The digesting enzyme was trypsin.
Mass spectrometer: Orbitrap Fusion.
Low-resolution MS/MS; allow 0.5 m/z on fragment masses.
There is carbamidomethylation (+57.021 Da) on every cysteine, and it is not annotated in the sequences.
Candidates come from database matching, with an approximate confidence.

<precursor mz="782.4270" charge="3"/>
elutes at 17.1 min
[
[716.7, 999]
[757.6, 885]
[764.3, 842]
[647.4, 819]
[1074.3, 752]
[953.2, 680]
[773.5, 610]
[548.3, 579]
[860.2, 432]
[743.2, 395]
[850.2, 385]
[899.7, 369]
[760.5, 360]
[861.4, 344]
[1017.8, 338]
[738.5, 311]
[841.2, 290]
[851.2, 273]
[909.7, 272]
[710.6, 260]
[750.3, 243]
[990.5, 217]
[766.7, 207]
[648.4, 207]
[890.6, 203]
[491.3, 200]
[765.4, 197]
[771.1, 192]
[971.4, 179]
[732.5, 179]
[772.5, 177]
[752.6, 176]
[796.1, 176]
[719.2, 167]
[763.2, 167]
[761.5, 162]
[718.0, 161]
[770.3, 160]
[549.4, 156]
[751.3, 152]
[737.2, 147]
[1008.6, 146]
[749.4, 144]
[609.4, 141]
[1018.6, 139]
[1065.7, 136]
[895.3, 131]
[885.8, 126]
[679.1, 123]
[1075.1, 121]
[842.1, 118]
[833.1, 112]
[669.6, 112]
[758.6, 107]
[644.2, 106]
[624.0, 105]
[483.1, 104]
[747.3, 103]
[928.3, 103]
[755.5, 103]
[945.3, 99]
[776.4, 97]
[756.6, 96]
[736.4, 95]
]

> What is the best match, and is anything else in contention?
  VVIESVQDTKKQETIVGGGTTR (confidence 99%)

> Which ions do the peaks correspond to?
- y5, 491.3
- y6, 548.3
- y7, 647.4
- y8, 760.5
- y9, 861.4
- y10, 990.5
- y12 2+, 624.0
- y14 2+, 738.5
- y15 2+, 796.1
- y16 2+, 860.2
- y17 2+, 909.7
- y18 2+, 953.2
- y19 2+, 1017.8
- y20 2+, 1074.3
- y20 3+, 716.7
- b7, 755.5
- b13 2+, 743.2
- b15 2+, 850.2
- b16 2+, 899.7
- b17 2+, 928.3
- b6-H2O, 609.4
- y6 iso1, 549.4
- y7 iso1, 648.4
- y8 iso1, 761.5

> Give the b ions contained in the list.
b7, b13, b15, b16 and b17.

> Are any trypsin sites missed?
After K10 and K11; 2 in total.